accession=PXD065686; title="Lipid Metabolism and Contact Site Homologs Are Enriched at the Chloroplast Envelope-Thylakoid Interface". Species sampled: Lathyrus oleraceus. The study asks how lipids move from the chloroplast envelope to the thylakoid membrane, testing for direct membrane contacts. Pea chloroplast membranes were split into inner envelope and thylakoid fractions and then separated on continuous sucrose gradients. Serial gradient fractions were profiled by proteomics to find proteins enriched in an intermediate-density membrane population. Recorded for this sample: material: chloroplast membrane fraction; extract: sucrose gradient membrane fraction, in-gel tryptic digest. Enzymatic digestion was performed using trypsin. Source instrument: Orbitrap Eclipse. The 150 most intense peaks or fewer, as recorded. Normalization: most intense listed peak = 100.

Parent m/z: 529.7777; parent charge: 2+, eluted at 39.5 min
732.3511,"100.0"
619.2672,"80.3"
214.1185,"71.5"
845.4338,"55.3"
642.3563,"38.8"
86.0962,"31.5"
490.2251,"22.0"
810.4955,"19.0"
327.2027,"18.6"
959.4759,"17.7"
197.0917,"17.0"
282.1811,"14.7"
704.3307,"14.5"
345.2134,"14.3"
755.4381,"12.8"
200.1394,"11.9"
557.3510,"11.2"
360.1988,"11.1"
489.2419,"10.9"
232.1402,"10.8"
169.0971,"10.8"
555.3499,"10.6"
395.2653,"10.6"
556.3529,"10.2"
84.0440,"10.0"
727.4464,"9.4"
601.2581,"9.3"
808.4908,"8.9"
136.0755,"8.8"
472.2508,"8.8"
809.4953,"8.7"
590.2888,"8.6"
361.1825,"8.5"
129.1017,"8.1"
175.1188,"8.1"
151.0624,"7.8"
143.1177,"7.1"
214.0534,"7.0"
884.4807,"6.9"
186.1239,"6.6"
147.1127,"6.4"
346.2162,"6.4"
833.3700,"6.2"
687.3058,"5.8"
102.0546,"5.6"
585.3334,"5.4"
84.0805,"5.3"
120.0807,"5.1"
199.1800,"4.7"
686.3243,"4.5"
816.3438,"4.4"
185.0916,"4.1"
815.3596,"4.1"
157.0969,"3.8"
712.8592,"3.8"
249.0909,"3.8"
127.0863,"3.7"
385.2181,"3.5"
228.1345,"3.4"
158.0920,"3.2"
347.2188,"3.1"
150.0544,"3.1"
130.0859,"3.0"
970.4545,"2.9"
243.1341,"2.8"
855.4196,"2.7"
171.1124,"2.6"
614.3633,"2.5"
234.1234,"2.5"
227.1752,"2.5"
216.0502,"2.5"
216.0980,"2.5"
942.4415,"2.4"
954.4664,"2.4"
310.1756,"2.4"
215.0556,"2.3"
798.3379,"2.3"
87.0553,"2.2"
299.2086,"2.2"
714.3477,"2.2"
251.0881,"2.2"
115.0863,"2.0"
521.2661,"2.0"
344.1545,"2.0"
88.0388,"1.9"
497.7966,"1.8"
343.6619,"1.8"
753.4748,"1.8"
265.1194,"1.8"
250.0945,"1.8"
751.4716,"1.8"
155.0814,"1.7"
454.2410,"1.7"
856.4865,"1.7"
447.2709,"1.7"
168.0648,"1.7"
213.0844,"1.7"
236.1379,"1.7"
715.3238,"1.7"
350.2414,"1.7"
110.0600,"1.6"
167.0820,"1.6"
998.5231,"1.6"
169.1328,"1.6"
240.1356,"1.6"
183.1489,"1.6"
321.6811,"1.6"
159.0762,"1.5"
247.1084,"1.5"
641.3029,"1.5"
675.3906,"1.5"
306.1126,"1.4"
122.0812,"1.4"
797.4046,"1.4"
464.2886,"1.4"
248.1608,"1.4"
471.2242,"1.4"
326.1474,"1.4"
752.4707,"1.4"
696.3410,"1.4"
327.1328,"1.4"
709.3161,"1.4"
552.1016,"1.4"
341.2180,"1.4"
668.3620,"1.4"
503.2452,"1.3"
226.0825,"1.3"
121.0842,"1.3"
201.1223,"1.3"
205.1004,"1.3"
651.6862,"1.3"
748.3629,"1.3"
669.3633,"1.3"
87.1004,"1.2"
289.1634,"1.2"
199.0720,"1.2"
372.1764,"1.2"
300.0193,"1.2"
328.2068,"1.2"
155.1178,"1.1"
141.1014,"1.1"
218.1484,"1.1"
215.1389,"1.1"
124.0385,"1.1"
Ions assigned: 175.1188 -> y1; 232.1402 -> y2; 361.1825 -> y3; 490.2251 -> y4; 619.2672 -> y5; 732.3511 -> y6; 845.4338 -> y7; 959.4759 -> y8; 214.1185 -> b2; 327.2027 -> b3; 158.0920 -> y1-NH3; 344.1545 -> y3-NH3; 601.2581 -> y5-H2O; 714.3477 -> y6-H2O; 715.3238 -> y6-NH3; 197.0917 -> b2-NH3; 310.1756 -> b3-NH3; 186.1239 -> a2; 299.2086 -> a3; 521.2661 -> p-NH3++; 199.1800 -> int. IL-CO; 200.1394 -> int. NI-CO; 215.1389 -> int. LE-CO; 227.1752 -> int. IL; 228.1345 -> int. NI; 243.1341 -> int. LE; 341.2180 -> int. NIL; 372.1764 -> int. LEE; 84.0440 -> imm E-H2O; 86.0962 -> imm L/I; 87.0553 -> imm N; 102.0546 -> imm E; 87.1004 -> imm L/I 13C; 328.2068 -> b3 13C
Possible peptides:
1) VNILEEEGR (almost certain)
Modifications: none | Error: +0.4 ppm | Source protein: Zinc protease PQQL-like (KIW84_070554, A0A9D4VG01) | Location: 483-491 | Residues whose order the peaks leave open: none
Likely also present: RLDSIGLENTEANR/3 at m/z 529.94, with 289.1634 -> y2; 360.1988 -> y3; 385.2181 -> b3; 472.2508 -> b4; 489.2419 -> y4; 585.3334 -> b5; 590.2888 -> y5; 642.3563 -> b6; 704.3307 -> y6; 755.4381 -> b7; 833.3700 -> y7; 884.4807 -> b8; 998.5231 -> b9